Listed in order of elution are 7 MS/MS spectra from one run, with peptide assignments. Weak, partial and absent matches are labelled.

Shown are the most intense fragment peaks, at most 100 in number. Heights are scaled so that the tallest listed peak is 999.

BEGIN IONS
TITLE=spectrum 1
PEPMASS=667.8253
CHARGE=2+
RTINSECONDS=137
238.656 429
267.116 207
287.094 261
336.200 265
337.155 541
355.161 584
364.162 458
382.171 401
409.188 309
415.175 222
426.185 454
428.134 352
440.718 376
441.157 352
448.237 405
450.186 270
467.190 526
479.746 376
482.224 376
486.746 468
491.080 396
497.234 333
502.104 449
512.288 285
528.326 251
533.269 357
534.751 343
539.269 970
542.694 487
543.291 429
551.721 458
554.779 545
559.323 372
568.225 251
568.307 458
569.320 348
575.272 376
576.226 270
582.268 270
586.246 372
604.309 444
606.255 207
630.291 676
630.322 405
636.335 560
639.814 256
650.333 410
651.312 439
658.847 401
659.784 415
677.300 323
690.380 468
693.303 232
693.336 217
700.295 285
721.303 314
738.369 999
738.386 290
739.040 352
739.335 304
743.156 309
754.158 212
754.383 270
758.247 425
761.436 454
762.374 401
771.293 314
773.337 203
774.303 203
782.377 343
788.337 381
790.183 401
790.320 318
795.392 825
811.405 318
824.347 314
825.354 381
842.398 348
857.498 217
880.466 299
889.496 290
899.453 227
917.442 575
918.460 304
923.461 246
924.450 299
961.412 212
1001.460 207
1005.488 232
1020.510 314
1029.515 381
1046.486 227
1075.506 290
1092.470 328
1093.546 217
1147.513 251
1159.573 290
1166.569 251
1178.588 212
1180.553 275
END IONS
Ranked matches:
  GP[Oxidation]SGPQGP[Oxidation]GGPP[Oxidation]GPK (0.30)
Matched peaks: 539.269 [y12(2+)], 568.307 [y6], 738.386 [y8], 795.392 [y9], 824.347 [b10], 923.461 [y10], 1020.510 [y11]

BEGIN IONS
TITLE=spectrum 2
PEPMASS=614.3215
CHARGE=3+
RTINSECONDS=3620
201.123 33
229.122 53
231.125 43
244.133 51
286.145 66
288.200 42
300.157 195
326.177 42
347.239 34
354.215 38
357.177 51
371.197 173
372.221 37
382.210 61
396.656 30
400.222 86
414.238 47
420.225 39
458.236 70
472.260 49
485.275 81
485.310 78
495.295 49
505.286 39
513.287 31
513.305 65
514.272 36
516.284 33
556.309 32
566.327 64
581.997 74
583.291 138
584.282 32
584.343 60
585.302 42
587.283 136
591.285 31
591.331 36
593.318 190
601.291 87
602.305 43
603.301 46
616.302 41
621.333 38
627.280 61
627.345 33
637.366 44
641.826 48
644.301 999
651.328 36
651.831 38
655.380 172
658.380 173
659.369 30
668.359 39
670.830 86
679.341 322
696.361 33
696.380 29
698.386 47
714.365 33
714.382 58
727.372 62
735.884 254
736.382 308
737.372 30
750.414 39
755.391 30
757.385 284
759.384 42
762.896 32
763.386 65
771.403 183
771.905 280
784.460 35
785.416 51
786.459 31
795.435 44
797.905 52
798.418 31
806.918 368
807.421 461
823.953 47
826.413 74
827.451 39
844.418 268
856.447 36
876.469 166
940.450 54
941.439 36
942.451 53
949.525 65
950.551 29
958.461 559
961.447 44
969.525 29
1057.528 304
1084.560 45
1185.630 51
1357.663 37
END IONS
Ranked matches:
  DLAALGDKVNSLGET[Dehydrated]AER (0.55)
  DLAALGDKVNSLGETAE[Dehydrated]R (0.30)
Matched peaks for the leading candidate: 201.123 [a2], 229.122 [b2], 300.157 [b3], 357.177 [ALGD internal], 371.197 [b4], 400.222 [GDKV internal], 414.238 [LGDK internal], 458.236 [y4], 587.283 [y5], 593.318 [y11(2+)], 627.280 [y6-NH3], 641.826 [y12-H2O(2+)], 644.301 [y6], 670.830 [y13-NH3(2+)], 679.341 [y13(2+)], 727.372 [y14-NH3(2+)], 735.884 [y14(2+)], 736.382 [y14(2+) iso1], 757.385 [y7], 762.896 [y15-NH3(2+)], 771.403 [y15(2+)], 771.905 [y15(2+) iso1], 797.905 [y16-H2O(2+)], 806.918 [y16(2+)], 807.421 [y16(2+) iso1], 826.413 [y8-H2O], 844.418 [y8], 940.450 [y9-H2O], 941.439 [y9-NH3], 958.461 [y9], 1057.528 [y10], 1084.560 [b11], 1185.630 [y11], 1357.663 [y13]

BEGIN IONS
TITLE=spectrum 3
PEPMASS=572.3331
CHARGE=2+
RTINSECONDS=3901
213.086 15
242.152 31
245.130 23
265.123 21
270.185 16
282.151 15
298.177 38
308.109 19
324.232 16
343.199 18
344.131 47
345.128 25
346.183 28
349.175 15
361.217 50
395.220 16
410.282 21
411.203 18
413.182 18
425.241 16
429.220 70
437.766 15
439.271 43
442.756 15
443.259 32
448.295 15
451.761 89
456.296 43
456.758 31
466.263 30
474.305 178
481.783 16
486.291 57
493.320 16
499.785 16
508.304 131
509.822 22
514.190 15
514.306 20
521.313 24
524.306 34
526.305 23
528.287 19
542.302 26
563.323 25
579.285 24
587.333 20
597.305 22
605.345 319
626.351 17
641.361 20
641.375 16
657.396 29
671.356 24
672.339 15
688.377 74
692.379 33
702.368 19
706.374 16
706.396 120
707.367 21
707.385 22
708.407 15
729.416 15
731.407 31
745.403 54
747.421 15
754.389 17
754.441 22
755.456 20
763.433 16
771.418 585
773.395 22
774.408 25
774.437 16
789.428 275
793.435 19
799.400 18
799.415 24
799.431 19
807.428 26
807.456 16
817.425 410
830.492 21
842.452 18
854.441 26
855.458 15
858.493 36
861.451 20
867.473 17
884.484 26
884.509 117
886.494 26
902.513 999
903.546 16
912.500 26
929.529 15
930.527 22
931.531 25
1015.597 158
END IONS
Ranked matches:
  GAILT[Dehydrated]TMLVSR (0.65)
  GAILTT[Dehydrated]MLVSR (0.25)
Matched peaks for the leading candidate: 242.152 [b3], 245.130 [ML internal], 298.177 [LT[Dehydrated]T internal], 346.183 [TML internal], 361.217 [y3], 395.220 [y7(2+)], 429.220 [LT[Dehydrated]TM internal], 442.756 [y8-H2O(2+)], 451.761 [y8(2+)], 456.296 [y4-H2O], 474.305 [y4], 499.785 [y9-NH3(2+)], 508.304 [y9(2+)], 521.313 [b6-H2O], 563.323 [precursor-H2O(2+)], 587.333 [y5-H2O], 605.345 [y5], 688.377 [y6-H2O], 706.396 [y6], 771.418 [y7-H2O], 789.428 [y7], 884.509 [y8-H2O], 902.513 [y8], 1015.597 [y9]

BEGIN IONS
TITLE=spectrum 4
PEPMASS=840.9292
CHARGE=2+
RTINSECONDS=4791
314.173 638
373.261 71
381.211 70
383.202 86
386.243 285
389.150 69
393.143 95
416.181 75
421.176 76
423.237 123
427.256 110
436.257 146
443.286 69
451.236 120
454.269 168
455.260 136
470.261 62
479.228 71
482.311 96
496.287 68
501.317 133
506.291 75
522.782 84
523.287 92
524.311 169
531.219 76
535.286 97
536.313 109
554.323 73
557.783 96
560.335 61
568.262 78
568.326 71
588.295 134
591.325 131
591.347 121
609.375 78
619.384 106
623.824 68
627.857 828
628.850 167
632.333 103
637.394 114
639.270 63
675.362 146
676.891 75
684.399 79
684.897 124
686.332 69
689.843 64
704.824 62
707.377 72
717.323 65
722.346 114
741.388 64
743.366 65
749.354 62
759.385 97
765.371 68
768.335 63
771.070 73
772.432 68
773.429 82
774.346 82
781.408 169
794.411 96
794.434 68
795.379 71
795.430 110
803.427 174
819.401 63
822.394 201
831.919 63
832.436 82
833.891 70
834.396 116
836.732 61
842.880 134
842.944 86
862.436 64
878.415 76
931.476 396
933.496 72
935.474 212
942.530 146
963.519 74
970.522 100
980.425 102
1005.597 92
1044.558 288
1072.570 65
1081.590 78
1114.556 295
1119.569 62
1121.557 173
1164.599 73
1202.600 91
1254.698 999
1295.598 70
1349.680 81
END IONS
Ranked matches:
  YPAFMEGIALSDPAAK (0.65)
Matched peaks: 386.243 [y4], 451.236 [a4], 479.228 [b4], 588.295 [y6], 759.385 [y15(2+)], 772.432 [y8], 831.919 [precursor-H2O(2+)], 942.530 [y10], 1202.600 [y12], 1295.598 [b12], 1349.680 [y13]

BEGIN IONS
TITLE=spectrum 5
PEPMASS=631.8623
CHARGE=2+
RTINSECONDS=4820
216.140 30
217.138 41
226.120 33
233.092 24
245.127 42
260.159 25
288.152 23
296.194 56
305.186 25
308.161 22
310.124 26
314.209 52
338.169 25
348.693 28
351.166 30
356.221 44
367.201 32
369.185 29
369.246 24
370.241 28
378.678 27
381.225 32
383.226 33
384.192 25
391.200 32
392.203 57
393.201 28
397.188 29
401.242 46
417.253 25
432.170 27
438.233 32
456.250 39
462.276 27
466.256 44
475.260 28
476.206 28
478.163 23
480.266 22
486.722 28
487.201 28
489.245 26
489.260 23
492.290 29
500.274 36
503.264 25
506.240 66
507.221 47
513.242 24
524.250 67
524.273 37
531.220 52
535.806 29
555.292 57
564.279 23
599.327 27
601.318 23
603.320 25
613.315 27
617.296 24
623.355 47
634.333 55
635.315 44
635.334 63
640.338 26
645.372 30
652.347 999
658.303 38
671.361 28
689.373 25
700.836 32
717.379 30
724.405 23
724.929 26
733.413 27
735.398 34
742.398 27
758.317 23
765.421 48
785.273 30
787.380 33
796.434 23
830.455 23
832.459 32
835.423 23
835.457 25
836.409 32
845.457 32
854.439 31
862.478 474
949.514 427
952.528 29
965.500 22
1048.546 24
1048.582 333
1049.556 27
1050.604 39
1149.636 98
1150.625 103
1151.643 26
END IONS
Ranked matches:
  ITVSPIPFFNK (0.99)
Elemental formula: C62H95N13O15
Precursor error: +2.4 ppm
Matched peaks: 245.127 [PF internal], 296.194 [b3-H2O], 314.209 [b3], 383.226 [y6(2+)], 391.200 [y3-NH3], 401.242 [b4], 466.256 [y8-H2O(2+)], 475.260 [y8(2+)], 506.240 [PFFN internal], 555.292 [y4], 623.355 [precursor-NH3(2+)], 635.315 [y5-NH3], 652.347 [y5], 765.421 [y6], 845.457 [y7-NH3], 862.478 [y7], 949.514 [y8], 1048.582 [y9], 1149.636 [y10]

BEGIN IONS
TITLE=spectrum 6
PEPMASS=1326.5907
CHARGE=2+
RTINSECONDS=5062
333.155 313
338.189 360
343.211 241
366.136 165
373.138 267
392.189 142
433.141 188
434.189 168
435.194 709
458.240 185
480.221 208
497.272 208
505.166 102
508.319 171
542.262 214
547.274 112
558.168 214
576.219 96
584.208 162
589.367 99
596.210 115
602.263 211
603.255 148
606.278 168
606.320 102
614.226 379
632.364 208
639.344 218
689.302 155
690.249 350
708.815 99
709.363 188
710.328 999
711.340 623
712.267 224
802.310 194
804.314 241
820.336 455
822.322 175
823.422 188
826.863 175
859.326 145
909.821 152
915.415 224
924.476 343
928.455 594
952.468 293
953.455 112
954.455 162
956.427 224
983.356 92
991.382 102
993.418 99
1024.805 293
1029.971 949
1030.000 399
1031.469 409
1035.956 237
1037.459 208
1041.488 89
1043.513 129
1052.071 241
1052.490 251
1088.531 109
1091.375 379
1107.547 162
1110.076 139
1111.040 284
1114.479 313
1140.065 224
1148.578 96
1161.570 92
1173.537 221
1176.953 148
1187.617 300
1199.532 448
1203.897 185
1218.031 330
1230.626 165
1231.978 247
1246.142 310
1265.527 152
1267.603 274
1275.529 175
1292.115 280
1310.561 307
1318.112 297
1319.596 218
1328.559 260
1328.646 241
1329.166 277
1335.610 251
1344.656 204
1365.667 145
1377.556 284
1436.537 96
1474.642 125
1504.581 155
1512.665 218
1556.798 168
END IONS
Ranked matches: no peptide assigned

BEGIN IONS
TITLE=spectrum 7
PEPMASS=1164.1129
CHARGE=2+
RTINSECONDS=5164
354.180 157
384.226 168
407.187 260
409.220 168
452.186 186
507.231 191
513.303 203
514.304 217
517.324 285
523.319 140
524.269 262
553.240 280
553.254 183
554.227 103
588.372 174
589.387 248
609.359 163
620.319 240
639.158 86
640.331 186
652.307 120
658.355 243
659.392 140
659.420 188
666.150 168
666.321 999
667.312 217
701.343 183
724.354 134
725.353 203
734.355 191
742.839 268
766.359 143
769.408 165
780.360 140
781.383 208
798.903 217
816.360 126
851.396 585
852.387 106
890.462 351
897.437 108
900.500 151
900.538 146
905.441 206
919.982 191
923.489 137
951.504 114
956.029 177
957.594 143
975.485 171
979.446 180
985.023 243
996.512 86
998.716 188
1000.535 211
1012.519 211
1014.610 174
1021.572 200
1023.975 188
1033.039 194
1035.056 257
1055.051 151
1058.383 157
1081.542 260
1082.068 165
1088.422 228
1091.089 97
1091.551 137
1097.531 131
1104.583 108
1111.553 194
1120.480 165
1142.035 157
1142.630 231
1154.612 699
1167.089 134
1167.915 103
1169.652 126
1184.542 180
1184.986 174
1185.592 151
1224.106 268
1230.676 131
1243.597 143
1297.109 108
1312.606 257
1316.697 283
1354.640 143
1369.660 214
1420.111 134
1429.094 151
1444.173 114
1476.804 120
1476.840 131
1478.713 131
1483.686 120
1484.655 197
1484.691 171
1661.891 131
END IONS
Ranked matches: no confident match

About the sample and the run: The analysed material came from Homo sapiens. Experimental condition: material: cerebral cortex; clinical group: Alzheimer disease; extract: sarkosyl-insoluble fraction. The peptides come from proteins digested with trypsin. Acquisition was done on timsTOF Pro.